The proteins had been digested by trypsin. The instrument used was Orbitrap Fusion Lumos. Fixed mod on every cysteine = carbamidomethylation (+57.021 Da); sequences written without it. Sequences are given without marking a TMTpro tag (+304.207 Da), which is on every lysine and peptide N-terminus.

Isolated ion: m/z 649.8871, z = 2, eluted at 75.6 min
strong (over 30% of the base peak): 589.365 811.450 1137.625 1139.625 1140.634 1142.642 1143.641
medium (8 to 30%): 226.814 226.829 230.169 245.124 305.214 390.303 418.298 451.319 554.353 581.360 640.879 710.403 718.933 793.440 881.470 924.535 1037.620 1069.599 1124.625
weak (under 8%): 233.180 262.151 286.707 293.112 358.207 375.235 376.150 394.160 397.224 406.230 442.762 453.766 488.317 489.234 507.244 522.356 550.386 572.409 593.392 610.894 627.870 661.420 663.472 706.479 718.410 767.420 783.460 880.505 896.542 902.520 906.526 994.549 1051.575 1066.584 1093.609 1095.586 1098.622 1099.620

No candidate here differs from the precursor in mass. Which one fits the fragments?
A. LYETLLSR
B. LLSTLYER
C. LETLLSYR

Candidate A. Matched ions (b and y): 12 for A, 2 for B and 2 for C.

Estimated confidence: 0.99
Interpreted peaks:
811.450 → b4
589.365 → y5
881.470 → y7
418.298 → b1
924.535 → b5
710.403 → b3
640.879 → prec-H2O++
793.440 → b4-H2O
581.360 → b2
245.124 → y2-NH3
305.214 → cleaved tag
1037.620 → b6
390.303 → a1
358.207 → y3-NH3
906.526 → b5-H2O
375.235 → y3
718.410 → y6
262.151 → y2
394.160 → int YET
488.317 → y4
507.244 → int YETL
896.542 → a5
376.150 → int YET-H2O
783.460 → a4